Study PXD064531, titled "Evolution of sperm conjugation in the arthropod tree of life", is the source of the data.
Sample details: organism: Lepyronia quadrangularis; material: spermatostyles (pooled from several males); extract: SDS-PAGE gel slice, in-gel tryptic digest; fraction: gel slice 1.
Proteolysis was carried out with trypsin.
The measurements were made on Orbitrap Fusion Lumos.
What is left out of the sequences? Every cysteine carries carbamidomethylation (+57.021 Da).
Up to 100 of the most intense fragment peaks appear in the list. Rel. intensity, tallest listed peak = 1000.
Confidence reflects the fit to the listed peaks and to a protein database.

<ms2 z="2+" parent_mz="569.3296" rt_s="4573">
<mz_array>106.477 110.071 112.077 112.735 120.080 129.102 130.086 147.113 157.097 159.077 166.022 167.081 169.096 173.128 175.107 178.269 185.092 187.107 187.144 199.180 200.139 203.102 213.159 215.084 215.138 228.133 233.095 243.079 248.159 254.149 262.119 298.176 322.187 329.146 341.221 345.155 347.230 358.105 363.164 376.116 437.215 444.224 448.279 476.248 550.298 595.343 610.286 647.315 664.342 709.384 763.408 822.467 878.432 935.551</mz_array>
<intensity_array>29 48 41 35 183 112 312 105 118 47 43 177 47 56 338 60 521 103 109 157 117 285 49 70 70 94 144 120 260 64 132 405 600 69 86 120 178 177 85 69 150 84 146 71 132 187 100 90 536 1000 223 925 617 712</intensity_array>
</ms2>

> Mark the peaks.
| m/z | ion |
|---|---|
| 147.11 | y1 +K |
| 248.16 | y2 +T |
| 347.23 | y3 +V |
| 448.28 | y4 +T |
| 595.34 | y5 +F |
| 298.18 | y5^2 |
| 709.38 | y6 +N |
| 822.47 | y7 +I |
| 935.55 | y8 +L |
| 203.10 | b2 +TT |
| 129.10 | y1-H2O |
| 130.09 | y1-NH3 |
| 185.09 | b2-H2O |
| 175.11 | a2 |
| 187.14 | internal TL-CO |
| 200.14 | internal IN-CO |
| 215.14 | internal TL |
| 228.13 | internal IN |
| 262.12 | internal NF |
| 345.16 | internal NFT-H2O |
| 363.16 | internal NFT |
| 476.25 | internal INFT |
| 120.08 | immonium F |

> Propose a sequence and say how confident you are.
TTLINFTVTK (prob. 0.99)

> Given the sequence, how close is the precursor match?
The m/z calculates to 569.3293, so the error is +0.5 ppm.

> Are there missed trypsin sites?
Missed cleavages: none.

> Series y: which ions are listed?
y1, y2, y3, y4, y5, y6, y7 and y8.